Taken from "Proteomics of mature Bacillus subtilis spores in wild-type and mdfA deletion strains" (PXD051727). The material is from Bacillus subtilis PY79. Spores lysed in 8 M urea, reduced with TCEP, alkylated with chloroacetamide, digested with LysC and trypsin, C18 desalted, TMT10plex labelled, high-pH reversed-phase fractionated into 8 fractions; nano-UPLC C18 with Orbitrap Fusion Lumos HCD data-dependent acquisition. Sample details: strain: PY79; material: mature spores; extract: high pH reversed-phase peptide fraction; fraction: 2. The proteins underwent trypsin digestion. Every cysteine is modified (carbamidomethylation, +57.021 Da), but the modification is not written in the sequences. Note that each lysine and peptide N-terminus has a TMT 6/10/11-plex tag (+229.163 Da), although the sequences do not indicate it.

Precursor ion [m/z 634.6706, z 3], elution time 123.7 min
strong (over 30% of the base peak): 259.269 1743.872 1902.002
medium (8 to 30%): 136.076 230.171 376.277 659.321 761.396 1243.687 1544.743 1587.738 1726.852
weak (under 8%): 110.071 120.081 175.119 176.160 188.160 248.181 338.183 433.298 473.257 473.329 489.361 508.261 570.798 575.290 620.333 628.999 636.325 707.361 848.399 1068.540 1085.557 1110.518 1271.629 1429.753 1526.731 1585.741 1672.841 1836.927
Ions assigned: none made
Best candidate: no confident match